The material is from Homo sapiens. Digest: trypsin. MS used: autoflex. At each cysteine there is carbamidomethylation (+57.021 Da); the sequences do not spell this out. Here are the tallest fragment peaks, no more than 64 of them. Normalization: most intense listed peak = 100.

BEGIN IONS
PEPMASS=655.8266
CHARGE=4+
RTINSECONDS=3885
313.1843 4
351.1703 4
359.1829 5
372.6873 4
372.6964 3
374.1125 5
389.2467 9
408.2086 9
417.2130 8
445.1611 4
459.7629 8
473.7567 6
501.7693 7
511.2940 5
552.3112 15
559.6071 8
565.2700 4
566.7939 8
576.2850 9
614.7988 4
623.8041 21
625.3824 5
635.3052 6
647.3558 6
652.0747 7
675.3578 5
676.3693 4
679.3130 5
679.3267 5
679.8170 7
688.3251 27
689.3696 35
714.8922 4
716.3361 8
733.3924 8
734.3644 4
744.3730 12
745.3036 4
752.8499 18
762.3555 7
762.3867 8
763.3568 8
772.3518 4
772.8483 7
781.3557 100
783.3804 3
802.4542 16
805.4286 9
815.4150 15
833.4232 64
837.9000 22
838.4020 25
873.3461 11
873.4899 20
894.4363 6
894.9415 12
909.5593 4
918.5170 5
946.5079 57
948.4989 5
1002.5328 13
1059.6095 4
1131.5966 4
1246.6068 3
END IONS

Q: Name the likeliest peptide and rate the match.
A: VNHPQVSALLGEEDEEALHYLTR
Posterior probability: 99%

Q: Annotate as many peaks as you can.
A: y3 = 389.2467, b8-H2O++ = 408.2086, b8++ = 417.2130, b9++ = 473.7567, y8++ = 501.7693, y4 = 552.3112, b5 = 576.2850, y10-H2O++ = 614.7988, y10++ = 623.8041, a6 = 647.3558, b6 = 675.3578, y11-H2O++ = 679.3267, y11-NH3++ = 679.8170, y11++ = 688.3251, y5 = 689.3696, b7-H2O = 744.3730, y12++ = 752.8499, b7 = 762.3867, y13-H2O++ = 772.3518, y13-NH3++ = 772.8483, y13++ = 781.3557, y6 = 802.4542, a8 = 805.4286, b8-H2O = 815.4150, b8 = 833.4232, y14++ = 837.9000, y14++ 13C = 838.4020, y7 = 873.4899, y15++ = 894.4363, y15++ 13C = 894.9415, a9 = 918.5170, b9 = 946.5079, y8 = 1002.5328, y10 = 1246.6068

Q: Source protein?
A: Protein SET (SET, Q01105), residues 100 to 122.

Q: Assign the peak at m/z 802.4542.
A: The ion y6 gives the peak at m/z 802.4542; it corresponds to the last 6 residues (LHYLTR), charge 1+.

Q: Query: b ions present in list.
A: b5, b6, b7, b8 and b9.

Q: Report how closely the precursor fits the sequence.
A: The error is -5.9 ppm relative to the theoretical m/z of 655.8305.